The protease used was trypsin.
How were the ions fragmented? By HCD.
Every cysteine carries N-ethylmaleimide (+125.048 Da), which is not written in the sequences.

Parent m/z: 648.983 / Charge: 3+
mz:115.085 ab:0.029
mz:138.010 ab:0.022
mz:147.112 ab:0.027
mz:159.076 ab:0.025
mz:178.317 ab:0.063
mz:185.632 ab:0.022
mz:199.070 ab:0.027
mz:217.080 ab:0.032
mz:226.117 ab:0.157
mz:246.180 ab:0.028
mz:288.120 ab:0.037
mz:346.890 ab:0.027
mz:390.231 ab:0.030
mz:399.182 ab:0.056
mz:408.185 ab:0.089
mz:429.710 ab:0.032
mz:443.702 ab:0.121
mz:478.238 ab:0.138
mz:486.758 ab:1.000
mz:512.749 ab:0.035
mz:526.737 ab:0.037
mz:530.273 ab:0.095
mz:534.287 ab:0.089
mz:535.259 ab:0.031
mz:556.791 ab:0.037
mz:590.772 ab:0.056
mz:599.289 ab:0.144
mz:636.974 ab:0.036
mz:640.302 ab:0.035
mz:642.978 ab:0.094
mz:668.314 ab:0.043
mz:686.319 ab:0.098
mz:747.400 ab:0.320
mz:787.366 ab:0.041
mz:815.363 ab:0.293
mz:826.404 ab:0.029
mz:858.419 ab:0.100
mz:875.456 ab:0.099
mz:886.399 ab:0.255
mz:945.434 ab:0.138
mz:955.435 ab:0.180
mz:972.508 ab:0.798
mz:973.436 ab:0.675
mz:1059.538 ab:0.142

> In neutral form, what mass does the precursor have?
1943.927 Da, obtained as 3 × (m/z − 1.00728).

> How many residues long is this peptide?
20 residues long.

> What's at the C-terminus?
It is lysine (K).

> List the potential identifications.
1. ERANGASEASPQVNGSGSVK | almost certain, 99%

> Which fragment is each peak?
y1 = 147.112, int AS = 159.076, int SE-H2O = 199.070, int SE = 217.080, int PQ = 226.117, y2 = 246.180, int ASE = 288.120, y4 = 390.231, b8-H2O^2 = 399.182, b8^2 = 408.185, b9^2 = 443.702, y10^2 = 486.758, b11-H2O^2 = 526.737, y11^2 = 530.273, y6 = 534.287, y12-H2O^2 = 556.791, b12-H2O^2 = 590.772, b6 = 599.289, b13-H2O^2 = 640.302, precursor-H2O^3 = 642.978, b7-H2O = 668.314, b7 = 686.319, y8 = 747.400, a8 = 787.366, b8 = 815.363, y9 = 875.456, b9 = 886.399, a10 = 945.434, y10 = 972.508, b10 = 973.436, y11 = 1059.538

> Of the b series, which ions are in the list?
b6, b7, b8, b9 and b10.